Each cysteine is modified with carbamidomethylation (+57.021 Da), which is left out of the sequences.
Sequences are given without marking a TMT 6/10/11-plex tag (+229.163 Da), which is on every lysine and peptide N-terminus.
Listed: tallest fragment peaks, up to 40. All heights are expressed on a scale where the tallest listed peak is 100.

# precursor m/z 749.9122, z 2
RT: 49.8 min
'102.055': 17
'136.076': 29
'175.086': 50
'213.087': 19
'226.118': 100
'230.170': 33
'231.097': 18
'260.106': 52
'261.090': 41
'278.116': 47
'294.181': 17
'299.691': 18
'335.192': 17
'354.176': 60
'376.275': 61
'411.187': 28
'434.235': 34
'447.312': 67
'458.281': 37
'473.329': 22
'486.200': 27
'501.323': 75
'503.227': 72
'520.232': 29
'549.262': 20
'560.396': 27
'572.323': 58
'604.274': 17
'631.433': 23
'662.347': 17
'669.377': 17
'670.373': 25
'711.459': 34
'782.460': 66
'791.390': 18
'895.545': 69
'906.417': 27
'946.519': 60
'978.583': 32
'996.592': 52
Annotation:
ion	m/z
whole tag	230.17
y2-H2O	260.11
y2-NH3	261.09
y2	278.12
PQQ internal	354.18
b2	458.28
y4-NH3	486.20
y4	503.23
b3	572.32
y5	604.27
b4	669.38
b5	782.46
b6	895.55
b7-H2O	978.58
b7	996.59
Proposed peptides:
1. LDNPLLTPQQM (confidence 99%)
PTMs: only the fixed ones
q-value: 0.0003
Observed mass: 1497.810 Da
Peptide ends: one end was not made by the enzyme

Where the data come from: Sample species: Oceanidesulfovibrio marinus. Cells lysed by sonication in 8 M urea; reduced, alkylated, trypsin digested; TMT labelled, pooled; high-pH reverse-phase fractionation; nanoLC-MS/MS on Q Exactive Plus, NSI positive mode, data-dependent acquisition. Experimental condition: run type: fraction series; strain: CS1; material: cells. Proteins were digested with trypsin. Tandem mass spectra were obtained on Q Exactive Plus by means of HCD fragmentation.